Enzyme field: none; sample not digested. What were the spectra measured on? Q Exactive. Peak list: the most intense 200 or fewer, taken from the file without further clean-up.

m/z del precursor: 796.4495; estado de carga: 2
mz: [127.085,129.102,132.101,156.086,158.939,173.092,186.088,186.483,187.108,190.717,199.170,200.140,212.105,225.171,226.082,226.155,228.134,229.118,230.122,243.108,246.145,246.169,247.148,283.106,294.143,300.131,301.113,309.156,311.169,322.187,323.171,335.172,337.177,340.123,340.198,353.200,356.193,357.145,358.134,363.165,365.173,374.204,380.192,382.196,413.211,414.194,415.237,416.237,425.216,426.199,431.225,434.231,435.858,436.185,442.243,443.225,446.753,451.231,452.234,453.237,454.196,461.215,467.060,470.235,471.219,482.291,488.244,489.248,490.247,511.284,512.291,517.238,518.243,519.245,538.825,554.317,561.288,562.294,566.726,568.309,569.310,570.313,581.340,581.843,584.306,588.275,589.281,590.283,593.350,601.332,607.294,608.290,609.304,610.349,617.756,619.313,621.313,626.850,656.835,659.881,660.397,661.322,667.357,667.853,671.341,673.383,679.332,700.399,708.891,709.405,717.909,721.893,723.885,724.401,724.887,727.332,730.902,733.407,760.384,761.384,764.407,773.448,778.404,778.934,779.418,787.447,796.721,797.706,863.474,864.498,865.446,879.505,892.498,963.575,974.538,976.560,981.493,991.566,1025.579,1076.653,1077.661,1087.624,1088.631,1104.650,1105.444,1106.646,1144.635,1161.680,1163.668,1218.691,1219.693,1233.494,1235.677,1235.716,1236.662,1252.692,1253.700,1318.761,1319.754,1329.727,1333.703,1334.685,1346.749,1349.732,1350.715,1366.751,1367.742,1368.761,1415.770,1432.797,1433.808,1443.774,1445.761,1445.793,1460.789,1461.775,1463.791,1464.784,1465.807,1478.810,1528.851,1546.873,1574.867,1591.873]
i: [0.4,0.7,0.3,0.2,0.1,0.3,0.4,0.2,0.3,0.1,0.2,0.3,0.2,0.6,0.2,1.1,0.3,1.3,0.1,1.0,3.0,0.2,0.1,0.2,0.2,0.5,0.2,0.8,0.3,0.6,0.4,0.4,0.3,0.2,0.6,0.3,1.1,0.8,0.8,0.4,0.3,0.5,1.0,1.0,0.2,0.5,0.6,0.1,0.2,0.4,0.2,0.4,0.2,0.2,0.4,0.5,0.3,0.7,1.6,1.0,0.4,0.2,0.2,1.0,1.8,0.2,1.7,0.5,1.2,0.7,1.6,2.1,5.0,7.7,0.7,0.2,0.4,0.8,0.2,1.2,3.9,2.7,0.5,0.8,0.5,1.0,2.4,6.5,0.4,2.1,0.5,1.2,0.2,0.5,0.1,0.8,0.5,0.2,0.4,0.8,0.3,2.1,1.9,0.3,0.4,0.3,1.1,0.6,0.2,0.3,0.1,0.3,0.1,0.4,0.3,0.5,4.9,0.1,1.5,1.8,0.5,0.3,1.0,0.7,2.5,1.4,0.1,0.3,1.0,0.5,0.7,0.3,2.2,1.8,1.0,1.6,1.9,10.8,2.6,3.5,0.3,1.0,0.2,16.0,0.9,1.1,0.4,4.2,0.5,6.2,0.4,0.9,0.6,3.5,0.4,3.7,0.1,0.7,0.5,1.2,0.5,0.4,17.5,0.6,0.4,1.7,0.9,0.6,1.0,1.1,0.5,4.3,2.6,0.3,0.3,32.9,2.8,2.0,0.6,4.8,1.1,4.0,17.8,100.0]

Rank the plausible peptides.
KPNPRGEIVIGGQNI
Conf.: confident, 99%

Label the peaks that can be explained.
mz,ion
132.101,y1
226.155,b2
228.134,y2-H2O
229.118,y2-NH3
230.122,y2-NH3 isotope
243.108,int. GGQ
246.145,y2
247.148,y2 isotope
300.131,int. GQN
309.156,int. PNP
322.187,b3-H2O
323.171,b3-NH3
340.198,b3
356.193,y3-H2O
374.204,y3
413.211,y4-H2O
414.194,y4-NH3
431.225,y4
446.753,b8^2+
471.219,y5-NH3
488.244,y5
489.248,y5 isotope
581.340,b11^2+
584.306,y6-NH3
593.350,b5
601.332,y6
626.850,y12^2+
700.399,y7
721.893,b14-H2O^2+
723.885,y14-NH3^2+
730.902,b14^2+
779.418,b7
787.447,precursor-H2O^2+
864.498,a8
892.498,b8
963.575,a9
974.538,b9-NH3
991.566,b9
1076.653,a10
1077.661,a10 isotope
1087.624,b10-NH3
1088.631,b10-NH3 isotope
1104.650,b10
1144.635,b11-NH3
1161.680,b11
1218.691,b12
1219.693,b12 isotope
1235.677,y12-NH3
1252.692,y12
1253.700,y12 isotope
1318.761,a13
1319.754,a13 isotope
1329.727,b13-NH3
1346.749,b13
1349.732,y13-NH3
1366.751,y13
1367.742,y13 isotope
1432.797,a14
1433.808,a14 isotope
1443.774,b14-NH3
1445.761,y14-H2O
1460.789,b14
1463.791,y14
1464.784,y14 isotope

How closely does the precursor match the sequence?
Computed m/z 796.4494, giving +0.2 ppm error.

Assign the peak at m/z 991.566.
Identity of m/z 991.566: b9 - the first 9 residues (KPNPRGEIV), charge 1+.

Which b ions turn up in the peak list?
b2, b3, b5, b7, b8, b9, b10, b11, b12, b13 and b14.

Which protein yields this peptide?
Long-chain-fatty-acid--CoA ligase 4 (ACSL4, O60488), residues 512 to 526.